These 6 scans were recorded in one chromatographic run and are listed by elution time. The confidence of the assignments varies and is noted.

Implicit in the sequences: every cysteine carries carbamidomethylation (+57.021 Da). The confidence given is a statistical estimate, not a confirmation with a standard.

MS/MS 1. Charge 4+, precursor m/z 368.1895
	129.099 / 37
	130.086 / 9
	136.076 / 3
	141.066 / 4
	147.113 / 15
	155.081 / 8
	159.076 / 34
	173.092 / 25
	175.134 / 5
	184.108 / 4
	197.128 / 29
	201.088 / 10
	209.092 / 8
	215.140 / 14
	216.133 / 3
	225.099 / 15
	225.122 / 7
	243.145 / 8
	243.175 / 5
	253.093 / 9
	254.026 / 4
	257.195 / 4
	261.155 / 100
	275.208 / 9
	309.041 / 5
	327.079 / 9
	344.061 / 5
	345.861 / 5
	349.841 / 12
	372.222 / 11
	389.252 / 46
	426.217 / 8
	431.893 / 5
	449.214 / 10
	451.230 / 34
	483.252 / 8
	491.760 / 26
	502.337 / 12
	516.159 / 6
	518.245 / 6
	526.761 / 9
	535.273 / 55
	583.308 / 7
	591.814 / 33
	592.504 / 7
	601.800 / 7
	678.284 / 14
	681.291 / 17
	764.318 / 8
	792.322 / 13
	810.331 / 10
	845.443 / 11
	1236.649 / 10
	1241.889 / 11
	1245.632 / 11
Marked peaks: 535.273: y9 2+; 389.252: y3; 159.076: b2; 591.814: y10 2+; 491.760: y8 2+; 147.113: y1; 502.337: y4; 372.222: y3-NH3; 845.443: y7; 130.086: y1-NH3; 275.208: y2; 526.761: y9-NH3 2+; 483.252: y8-NH3 2+; 583.308: y10-NH3 2+; 257.195: y2-H2O; 141.066: b2-H2O
Best hit: SAELSHDNNINKK (very strong)
Molecular formula: C60H100N20O23
Share of listed intensity explained: 36%
Measured neutral mass: 1468.729 Da

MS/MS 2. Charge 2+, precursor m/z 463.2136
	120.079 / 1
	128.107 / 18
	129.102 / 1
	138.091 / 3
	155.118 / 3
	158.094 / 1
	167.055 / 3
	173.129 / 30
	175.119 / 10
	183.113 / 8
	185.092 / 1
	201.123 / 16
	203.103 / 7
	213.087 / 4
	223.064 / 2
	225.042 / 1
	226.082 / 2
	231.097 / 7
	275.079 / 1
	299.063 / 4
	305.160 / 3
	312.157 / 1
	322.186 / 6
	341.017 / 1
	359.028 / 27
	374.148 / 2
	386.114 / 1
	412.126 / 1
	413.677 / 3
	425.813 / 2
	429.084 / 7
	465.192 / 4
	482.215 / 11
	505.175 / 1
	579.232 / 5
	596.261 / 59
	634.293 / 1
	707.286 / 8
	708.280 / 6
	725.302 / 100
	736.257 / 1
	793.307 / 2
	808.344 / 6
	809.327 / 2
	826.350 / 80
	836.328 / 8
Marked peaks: 725.302: y5; 826.350: y6; 596.261: y4; 173.129: a2; 201.123: b2; 482.215: y3; 175.119: y1; 707.286: y5-H2O; 183.113: b2-H2O; 231.097: int TE; 203.103: int TE-CO; 708.280: y5-NH3; 322.186: y2; 808.344: y6-H2O; 579.232: y4-NH3; 465.192: y3-NH3; 213.087: int TE-H2O; 413.677: y6 2+; 305.160: y2-NH3; 809.327: y6-NH3; 275.079: int NC; 120.079: imm. F; 312.157: b3-H2O; 158.094: y1-NH3
Best hit: VTENCFR (very strong)
Molecular formula: C38H60N12O13S
Share of listed intensity explained: 80%
Measured neutral mass: 924.413 Da

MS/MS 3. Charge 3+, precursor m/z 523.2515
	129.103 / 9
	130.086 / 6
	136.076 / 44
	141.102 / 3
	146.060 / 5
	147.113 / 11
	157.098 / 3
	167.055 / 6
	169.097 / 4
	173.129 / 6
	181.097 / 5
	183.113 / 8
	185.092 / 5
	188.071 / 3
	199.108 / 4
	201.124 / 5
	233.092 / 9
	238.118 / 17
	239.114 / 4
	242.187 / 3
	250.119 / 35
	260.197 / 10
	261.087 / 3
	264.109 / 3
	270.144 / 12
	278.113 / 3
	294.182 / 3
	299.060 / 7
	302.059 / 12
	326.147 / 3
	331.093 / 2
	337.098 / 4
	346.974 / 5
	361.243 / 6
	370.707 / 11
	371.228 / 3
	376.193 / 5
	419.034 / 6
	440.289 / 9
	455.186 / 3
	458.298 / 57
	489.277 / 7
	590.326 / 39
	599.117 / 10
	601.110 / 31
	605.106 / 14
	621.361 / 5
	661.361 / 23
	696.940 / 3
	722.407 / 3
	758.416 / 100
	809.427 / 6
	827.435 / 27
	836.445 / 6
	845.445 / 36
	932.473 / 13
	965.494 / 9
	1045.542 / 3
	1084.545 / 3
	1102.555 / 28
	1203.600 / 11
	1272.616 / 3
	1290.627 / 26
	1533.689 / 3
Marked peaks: 458.298: y4; 136.076: imm. Y; 250.119: a2; 1102.555: y9; 1290.627: y11; 147.113: y1; 1203.600: y10; 260.197: y2; 129.103: y1-H2O; 440.289: y4-H2O; 965.494: y8; 130.086: y1-NH3; 361.243: y3; 836.445: y7; 621.361: y5; 261.087: b2-NH3; 455.186: int STHE; 278.113: b2; 326.147: int STH; 722.407: y6; 1084.545: y9-H2O; 1272.616: y11-H2O; 242.187: y2-H2O
Best hit: NYSTHENTYPTLK (very strong)
Molecular formula: C69H102N18O24
Share of listed intensity explained: 38%
Measured neutral mass: 1566.733 Da
Another precursor seems to contribute: LSSPATLNSR, charge 2, m/z 523.28; its peaks: 201.124: b2; 376.193: y3; 489.277: y4; 590.326: y5; 661.361: y6; 758.416: y7; 845.445: y8; 932.473: y9

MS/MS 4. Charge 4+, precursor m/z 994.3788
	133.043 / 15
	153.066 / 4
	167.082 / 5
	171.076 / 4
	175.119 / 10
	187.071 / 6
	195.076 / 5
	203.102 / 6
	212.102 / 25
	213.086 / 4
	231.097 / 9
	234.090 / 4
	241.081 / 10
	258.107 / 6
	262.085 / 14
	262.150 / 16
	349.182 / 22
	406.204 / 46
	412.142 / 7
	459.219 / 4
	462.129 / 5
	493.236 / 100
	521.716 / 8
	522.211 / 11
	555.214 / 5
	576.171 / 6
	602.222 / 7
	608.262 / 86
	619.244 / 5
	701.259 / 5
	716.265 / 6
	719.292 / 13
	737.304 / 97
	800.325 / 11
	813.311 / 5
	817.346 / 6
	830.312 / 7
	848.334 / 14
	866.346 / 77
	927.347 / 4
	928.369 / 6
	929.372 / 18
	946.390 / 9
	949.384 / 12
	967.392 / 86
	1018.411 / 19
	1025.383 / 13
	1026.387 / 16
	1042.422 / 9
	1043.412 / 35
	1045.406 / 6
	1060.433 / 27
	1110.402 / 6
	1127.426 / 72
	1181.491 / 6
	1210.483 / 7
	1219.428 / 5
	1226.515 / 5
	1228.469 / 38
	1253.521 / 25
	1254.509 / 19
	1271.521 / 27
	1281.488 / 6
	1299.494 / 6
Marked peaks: 493.236: y5; 737.304: y7; 967.392: y9; 608.262: y6; 866.346: y8; 1127.426: y10; 406.204: y4; 1228.469: y11; 1043.412: b9-NH3; 1271.521: b11; 1060.433: b9; 212.102: int NP; 1253.521: b11-H2O; 349.182: y3; 1254.509: b11-NH3; 929.372: b8-NH3; 262.150: y2; 133.043: imm. C(cam); 262.085: int TC; 848.334: y8-H2O; 719.292: y7-H2O; 949.384: y9-H2O; 800.325: b7-NH3; 522.211: b9-NH3 2+; 241.081: b2-NH3; 175.119: y1; 1042.422: b9-H2O; 946.390: b8; 231.097: int TE; 521.716: b9-H2O 2+; 602.222: int PTCNE; 412.142: b4-H2O; 1281.488: y12-H2O; 258.107: b2; 817.346: b7; 1110.402: y10-NH3; 187.071: int EG; 716.265: int PTCNEN; 1299.494: y12; 203.102: int TE-CO; 701.259: b6-NH3; 462.129: int CDAD; 555.214: y10-H2O 2+; 213.086: int TE-H2O; 234.090: int TC-CO
Best hit: QEGDKCVENPNPTCNENNGGCDADATCTEEDSGSSR (strong)
Molecular formula: C148H232N50O71S4
Share of listed intensity explained: 89%
Measured neutral mass: 3973.486 Da

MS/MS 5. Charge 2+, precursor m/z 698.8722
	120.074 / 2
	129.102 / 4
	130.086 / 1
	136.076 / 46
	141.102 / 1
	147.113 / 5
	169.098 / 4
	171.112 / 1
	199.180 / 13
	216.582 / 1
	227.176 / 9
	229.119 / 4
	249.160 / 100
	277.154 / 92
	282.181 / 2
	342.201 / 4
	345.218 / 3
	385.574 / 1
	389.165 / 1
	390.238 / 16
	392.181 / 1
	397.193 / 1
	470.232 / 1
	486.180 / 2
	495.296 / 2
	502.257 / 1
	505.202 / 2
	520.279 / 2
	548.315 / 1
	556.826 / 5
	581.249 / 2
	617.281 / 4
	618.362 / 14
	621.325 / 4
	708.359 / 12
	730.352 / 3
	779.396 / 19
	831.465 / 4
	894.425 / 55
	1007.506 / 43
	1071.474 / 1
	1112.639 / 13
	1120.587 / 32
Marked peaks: 249.160: a2; 277.154: b2; 894.425: y8; 136.076: imm. Y; 1007.506: y9; 1120.587: y10; 779.396: y7; 390.238: b3; 199.180: int LI-CO; 708.359: y6; 227.176: int LI; 147.113: y1; 129.102: y1-H2O; 621.325: y5; 342.201: int ILD; 229.119: int LD; 520.279: y4; 130.086: y1-NH3; 389.165: int ASTE
Best hit: YLILDASTELMK (very strong)
Molecular formula: C63H105N13O20S
Share of listed intensity explained: 86%
Measured neutral mass: 1395.730 Da

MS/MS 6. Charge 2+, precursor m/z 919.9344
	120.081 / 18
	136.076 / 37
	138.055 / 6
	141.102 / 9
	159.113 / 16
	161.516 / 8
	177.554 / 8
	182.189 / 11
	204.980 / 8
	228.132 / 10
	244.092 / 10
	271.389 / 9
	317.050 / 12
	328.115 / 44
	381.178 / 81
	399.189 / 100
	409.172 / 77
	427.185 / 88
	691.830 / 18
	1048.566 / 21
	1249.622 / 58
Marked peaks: 399.189: a4; 427.185: b4; 409.172: b4-H2O; 1249.622: y10; 328.115: b3; 136.076: imm. Y; 120.081: imm. F; 228.132: int LN
Best hit: [Gln->pyro-Glu]-QESVYPSALNYFFYK (weak)
Measured neutral mass: 1837.854 Da

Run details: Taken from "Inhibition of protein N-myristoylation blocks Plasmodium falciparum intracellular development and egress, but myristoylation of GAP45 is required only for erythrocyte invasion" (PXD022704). Sample species: Plasmodium falciparum 3D7. Saponin-lysed parasites; YnMyr-labelled proteins clicked to AzTB biotin, neutravidin-enriched, reduced, alkylated, on-bead trypsin digested, StageTip desalted; nanoLC C18 50 cm, Q Exactive DDA HCD, label-free quantification. Sample details: strain: 3D7; material: schizont-stage parasites (saponin-lysed infected erythrocytes); treatment: vehicle (DMSO); time: 11 hours labelling, 34 to 45 hours post-invasion; medium: RPMI 1640 with Albumax II; extract: YnMyr-labelled proteins, neutravidin enriched. Digested with trypsin. The instrument was Q Exactive.